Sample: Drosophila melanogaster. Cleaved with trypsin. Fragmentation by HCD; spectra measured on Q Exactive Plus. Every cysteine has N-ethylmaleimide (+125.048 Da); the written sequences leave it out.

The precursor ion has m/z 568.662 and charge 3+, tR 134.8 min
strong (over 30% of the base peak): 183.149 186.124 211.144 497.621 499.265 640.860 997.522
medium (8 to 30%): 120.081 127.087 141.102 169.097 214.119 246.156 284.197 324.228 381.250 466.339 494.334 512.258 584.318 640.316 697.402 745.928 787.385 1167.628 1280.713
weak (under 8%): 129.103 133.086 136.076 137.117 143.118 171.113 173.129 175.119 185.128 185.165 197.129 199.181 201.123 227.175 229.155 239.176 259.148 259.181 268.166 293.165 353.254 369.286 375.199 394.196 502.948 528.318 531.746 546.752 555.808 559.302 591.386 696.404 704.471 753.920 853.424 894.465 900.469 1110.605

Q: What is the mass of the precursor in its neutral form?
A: 1702.964 Da; that is (m/z − 1.00728) times 3.

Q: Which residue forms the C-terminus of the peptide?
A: The residue is arginine (R).

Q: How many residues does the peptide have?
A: Number of residues: 15.

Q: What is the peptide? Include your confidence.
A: NVPILGLPLFQHEAR
Certainty: confident

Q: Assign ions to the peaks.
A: 175.119 y_1; 246.156 y_2; 375.199 y_3; 512.258 y_4; 640.316 y_5; 787.385 y_6; 394.196 y_6++; 900.469 y_7; 997.522 y_8; 499.265 y_8++; 1110.605 y_9; 555.808 y_9++; 1167.628 y_10; 584.318 y_10++; 1280.713 y_11; 640.860 y_11++; 697.402 y_12++; 745.928 y_13++; 497.621 y_13+++; 214.119 b_2; 186.124 a_2; 143.118 int LG-CO; 171.113 int LG; 183.149 int PI-CO; 197.129 int VP; 199.181 int IL-CO; 211.144 int PI; 227.175 int IL; 268.166 int GLP; 284.197 int ILG; 324.228 int PIL; 381.250 int PILG; 494.334 int PILGL; 591.386 int PILGLP; 120.081 imm F